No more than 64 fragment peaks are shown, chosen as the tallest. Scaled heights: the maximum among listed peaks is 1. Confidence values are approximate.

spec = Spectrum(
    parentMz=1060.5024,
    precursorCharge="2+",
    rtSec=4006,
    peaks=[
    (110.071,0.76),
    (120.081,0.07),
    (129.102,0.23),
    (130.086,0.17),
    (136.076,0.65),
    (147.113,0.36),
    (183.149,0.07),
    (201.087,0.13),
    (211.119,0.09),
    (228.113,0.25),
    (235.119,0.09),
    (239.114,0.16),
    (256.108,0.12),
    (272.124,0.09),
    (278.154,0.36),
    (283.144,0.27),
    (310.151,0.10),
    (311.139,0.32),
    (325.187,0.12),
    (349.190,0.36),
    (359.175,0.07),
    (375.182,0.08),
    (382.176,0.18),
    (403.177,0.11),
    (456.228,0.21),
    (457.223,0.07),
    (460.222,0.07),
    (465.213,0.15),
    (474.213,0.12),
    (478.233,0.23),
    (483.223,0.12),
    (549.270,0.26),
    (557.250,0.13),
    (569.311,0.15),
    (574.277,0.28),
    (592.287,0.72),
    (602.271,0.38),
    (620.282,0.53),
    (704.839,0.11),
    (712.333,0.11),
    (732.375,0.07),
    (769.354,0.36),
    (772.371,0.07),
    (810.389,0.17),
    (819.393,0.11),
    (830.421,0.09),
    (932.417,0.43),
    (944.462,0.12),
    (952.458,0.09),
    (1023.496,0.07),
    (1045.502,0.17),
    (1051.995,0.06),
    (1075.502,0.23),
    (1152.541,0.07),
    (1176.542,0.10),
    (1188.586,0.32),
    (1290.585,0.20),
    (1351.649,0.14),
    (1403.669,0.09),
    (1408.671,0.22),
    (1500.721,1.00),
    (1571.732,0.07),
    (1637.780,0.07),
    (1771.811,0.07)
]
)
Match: YFATHPINMIYGYAEAMK [0.99]
Modified residues: none; Elemental formula: C99H142N22O26S2; Monoisotopic mass: 2118.9907 Da; Error: -0.2 ppm; Bond coverage: 16 of 17; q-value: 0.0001; Taxon: Dehalobacter restrictus; Neutral mass: 2118.990 Da; Residues the ladder does not order: Y1-F2
Assignments: 110.071 imm H; 120.081 imm F; 129.102 y1-18; 130.086 y1-17; 136.076 imm Y; 147.113 y1; 201.087 int AE; 211.119 int TH-28; 235.119 int HP; 239.114 int TH; 272.124 int AEA; 278.154 y2; 283.144 a2; 310.151 int ATH; 311.139 b2; 325.187 int PIN; 349.190 y3; 359.175 int INM; 382.176 b3; 456.228 int PINM; 460.222 y4-18; 465.213 b4-18; 478.233 y4; 483.223 b4; 549.270 y5; 569.311 int PINMI; 592.287 a5; 602.271 b5-18; 620.282 b5; 704.839 b12(2+); 712.333 y6; 732.375 int PINMIY; 769.354 y7; 810.389 y14-18(2+); 819.393 y14(2+); 830.421 b7; 932.417 y8; 944.462 b8; 1045.502 y9; 1051.995 parent-17(2+); 1075.502 b9; 1176.542 y10; 1188.586 b10; 1290.585 y11; 1351.649 b11; 1403.669 y12; 1408.671 b12; 1500.721 y13; 1571.732 b13; 1637.780 y14; 1771.811 b15

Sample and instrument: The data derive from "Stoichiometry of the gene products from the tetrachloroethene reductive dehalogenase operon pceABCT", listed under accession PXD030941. Species of origin: Dehalobacter restrictus. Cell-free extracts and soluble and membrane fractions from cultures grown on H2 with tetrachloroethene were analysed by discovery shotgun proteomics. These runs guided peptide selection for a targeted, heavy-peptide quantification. Digestion of the proteins employed trypsin. Run on Orbitrap Exploris 480, fragmented with HCD.